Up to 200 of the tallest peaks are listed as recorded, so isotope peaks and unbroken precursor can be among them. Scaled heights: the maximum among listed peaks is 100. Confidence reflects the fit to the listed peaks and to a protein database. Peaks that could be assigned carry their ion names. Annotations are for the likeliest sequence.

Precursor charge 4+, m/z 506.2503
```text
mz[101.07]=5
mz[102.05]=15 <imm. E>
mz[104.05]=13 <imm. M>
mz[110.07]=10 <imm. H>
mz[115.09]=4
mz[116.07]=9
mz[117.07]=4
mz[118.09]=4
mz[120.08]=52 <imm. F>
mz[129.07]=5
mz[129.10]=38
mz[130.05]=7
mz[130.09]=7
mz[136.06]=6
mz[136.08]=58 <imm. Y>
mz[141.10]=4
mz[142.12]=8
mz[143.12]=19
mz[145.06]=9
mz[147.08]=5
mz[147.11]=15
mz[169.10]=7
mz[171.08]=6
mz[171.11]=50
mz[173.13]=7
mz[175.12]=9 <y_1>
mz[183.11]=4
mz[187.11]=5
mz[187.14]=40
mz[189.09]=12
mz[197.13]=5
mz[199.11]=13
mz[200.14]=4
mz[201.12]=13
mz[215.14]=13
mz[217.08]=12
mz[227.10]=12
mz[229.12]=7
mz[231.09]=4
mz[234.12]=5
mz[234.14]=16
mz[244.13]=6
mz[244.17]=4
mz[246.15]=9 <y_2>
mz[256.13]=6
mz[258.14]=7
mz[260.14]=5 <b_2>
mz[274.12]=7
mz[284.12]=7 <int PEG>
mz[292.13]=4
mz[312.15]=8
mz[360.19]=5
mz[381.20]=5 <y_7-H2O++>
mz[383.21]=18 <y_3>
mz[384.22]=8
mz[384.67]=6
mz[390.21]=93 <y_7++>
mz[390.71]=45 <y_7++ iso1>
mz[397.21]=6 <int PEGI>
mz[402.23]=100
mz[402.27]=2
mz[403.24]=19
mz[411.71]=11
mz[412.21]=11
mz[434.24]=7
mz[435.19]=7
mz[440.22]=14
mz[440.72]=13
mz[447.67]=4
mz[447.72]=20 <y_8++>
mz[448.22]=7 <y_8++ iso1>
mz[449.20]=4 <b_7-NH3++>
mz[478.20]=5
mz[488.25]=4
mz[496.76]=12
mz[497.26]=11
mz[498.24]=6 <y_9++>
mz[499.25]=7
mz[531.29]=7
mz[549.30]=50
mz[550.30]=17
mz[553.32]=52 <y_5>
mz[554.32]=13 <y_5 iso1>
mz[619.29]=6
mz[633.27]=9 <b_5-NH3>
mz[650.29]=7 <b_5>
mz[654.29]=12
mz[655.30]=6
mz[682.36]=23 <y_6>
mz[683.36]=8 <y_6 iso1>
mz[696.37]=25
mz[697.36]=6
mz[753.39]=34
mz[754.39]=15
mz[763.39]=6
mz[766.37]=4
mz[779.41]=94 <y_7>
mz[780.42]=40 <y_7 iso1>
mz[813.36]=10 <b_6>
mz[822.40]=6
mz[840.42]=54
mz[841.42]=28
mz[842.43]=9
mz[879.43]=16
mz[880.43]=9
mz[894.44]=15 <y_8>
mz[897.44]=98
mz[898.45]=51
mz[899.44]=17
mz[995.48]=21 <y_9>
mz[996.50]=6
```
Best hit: MKEFNYTITDPEGIHAR (prob. 99%)
Calculated monoisotopic mass: 2020.9677 Da
Precursor mass error: +2.2 ppm
Explained intensity: 37%
Backbone bonds with an ion: 11 of 16
Taxon: Blautia producta
Neutral mass: 2020.972 Da

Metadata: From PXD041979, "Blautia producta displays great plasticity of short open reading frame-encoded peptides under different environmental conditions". Sample source (organism): Blautia producta ATCC 27340 = DSM 2950. These conditions combined YCFA or BHI medium, different pH values and supplements (yeast extract, short-chain fatty acids or LPS). Full proteomes and low-molecular-weight fractions (after acidic or basic depletion of large proteins) were analysed by bottom-up proteomics, and two conditions were also analysed by top-down proteomics. Enzyme used for proteolysis: trypsin. Note that fragmentation was by HCD.